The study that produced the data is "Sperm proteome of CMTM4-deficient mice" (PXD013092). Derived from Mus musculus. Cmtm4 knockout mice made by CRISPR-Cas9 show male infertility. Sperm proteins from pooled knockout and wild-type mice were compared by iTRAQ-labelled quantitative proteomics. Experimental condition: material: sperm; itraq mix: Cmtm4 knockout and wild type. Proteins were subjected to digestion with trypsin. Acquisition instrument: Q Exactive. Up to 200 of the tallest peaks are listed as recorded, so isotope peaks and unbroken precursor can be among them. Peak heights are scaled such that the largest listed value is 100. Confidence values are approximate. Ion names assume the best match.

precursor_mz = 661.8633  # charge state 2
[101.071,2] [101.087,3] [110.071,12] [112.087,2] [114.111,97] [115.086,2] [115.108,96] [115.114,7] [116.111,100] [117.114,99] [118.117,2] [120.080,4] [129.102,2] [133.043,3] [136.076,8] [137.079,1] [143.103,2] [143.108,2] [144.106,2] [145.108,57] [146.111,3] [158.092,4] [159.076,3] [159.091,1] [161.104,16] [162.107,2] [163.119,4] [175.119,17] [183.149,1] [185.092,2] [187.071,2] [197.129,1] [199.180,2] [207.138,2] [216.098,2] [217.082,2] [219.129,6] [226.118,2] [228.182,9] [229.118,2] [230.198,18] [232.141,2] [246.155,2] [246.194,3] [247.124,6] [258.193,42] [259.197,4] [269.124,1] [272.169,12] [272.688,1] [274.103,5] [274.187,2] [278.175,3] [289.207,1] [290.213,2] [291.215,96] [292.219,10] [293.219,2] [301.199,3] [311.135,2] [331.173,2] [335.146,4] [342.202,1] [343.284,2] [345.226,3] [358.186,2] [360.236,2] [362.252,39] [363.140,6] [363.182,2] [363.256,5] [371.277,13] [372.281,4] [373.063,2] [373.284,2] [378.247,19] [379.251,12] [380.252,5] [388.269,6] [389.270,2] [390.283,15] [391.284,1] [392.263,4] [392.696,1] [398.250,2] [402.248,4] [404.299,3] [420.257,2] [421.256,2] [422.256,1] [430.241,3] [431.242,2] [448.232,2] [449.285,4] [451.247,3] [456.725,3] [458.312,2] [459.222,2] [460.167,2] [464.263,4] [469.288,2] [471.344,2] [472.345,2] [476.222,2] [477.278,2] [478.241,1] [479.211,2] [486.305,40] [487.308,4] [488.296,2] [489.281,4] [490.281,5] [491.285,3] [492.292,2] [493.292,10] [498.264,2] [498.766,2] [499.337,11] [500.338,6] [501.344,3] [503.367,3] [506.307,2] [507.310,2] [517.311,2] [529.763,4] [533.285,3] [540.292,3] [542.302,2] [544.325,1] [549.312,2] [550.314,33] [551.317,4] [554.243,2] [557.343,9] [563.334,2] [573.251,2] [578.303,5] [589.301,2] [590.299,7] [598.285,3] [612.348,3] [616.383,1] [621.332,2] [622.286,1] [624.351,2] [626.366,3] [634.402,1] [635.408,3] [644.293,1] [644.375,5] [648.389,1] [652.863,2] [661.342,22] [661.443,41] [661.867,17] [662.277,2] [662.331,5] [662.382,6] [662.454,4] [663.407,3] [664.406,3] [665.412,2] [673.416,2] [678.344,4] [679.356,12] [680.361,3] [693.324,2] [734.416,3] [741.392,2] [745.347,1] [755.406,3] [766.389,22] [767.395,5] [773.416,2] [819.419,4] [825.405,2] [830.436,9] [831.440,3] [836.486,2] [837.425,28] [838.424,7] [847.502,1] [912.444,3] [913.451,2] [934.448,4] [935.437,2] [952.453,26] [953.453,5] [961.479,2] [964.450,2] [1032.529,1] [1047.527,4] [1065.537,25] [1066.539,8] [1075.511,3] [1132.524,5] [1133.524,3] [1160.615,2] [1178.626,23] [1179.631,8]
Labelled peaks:
  114.111 reporter
  115.108 reporter
  115.114 reporter
  116.111 reporter
  117.114 reporter
  118.117 reporter 13C
  145.108 intact tag
  146.111 intact tag 13C
  159.076 AS internal
  187.071 DA internal
  217.082 SE internal
  229.118 ID internal
  230.198 a1
  258.193 b1
  259.197 b1 13C
  274.103 DAS internal
  274.187 y1-NH3
  291.215 y1
  292.219 y1 13C
  331.173 y5-H2O(2+)
  343.284 a2
  345.226 y2-NH3
  362.252 y2
  363.256 y2 13C
  371.277 b2
  372.281 b2 13C
  373.284 b2 13C2
  458.312 a3
  486.305 b3
  487.308 b3 13C
  493.292 y3
  533.285 y4-NH3
  550.314 y4
  551.317 y4 13C
  557.343 b4
  616.383 a5
  626.366 b5-H2O
  644.375 b5
  652.863 precursor-H2O(2+)
  661.867 precursor(2+)
  679.356 y5
  680.361 y5 13C
  755.406 b6-H2O
  766.389 y6
  767.395 y6 13C
  773.416 b6
  819.419 y7-H2O
  830.436 b7
  831.440 b7 13C
  837.425 y7
  838.424 y7 13C
  934.448 y8-H2O
  952.453 y8
  953.453 y8 13C
  961.479 b8
  1047.527 y9-H2O
  1065.537 y9
  1066.539 y9 13C
Top hit: (itraq4)-IIDASEGMAK(itraq4)
Probability correct: 99%
Mods: an iTRAQ 4-plex tag on the N-terminus and an iTRAQ 4-plex tag on K10
Calculated monoisotopic mass: 1321.7155 Da
Precursor error: -2.6 ppm
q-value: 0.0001
Source protein: 4-hydroxyphenylpyruvate dioxygenase-like protein (Hpdl, Q8K248)
Position in protein: 266-275
Species: Mus musculus
Neutral mass: 1321.712 Da
Cleavage: one end was not made by the enzyme
Order not shown by the fragments: none